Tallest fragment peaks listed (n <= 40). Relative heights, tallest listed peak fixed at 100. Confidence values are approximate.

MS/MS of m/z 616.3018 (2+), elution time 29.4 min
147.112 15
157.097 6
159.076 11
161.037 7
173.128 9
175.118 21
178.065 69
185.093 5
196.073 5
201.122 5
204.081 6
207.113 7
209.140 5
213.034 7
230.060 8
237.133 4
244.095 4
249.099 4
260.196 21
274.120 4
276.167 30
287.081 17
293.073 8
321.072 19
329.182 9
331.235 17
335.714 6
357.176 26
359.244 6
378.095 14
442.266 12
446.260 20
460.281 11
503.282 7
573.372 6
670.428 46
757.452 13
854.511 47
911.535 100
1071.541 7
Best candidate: C[Carbamidomethyl]C[Carbamidomethyl]GPSPLTAIR
Confidence: 99%
Other possibilities: none
Mods: carbamidomethylation on C1 and carbamidomethylation on C2
Formula: C50H86N16O16S2
Calculated monoisotopic mass: 1230.5849 Da
Matched intensity: 49%
Cleavages seen: 9 of 10
Taxon: Homo sapiens
Residues the ladder does not order: A9-I10
Peak annotations:
147.112 15 unknown
157.097 6 internal PS-CO
159.076 11 unknown
161.037 7 unknown
173.128 9 unknown
175.118 21 y(1)
178.065 69 unknown
185.093 5 internal PS
196.073 5 unknown
201.122 5 unknown
204.081 6 unknown
207.113 7 unknown
209.140 5 unknown
213.034 7 unknown
230.060 8 unknown
237.133 4 unknown
244.095 4 unknown
249.099 4 unknown
260.196 21 unknown
274.120 4 unknown
276.167 30 unknown
287.081 17 unknown
293.073 8 a(2)
321.072 19 b(2)
329.182 9 unknown
331.235 17 unknown
335.714 6 y(6)^2+
357.176 26 unknown
359.244 6 y(3)
378.095 14 b(3)
442.266 12 unknown
446.260 20 unknown
460.281 11 y(4)
503.282 7 unknown
573.372 6 y(5)
670.428 46 y(6)
757.452 13 y(7)
854.511 47 y(8)
911.535 100 y(9)
1071.541 7 y(10)

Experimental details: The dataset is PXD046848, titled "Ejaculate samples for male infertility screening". organism=Homo sapiens. The sample: material: spermatozoa; clinical group: healthy normozoospermic fertile. Digestion was done with trypsin. Instrument for these spectra: Q Exactive HF.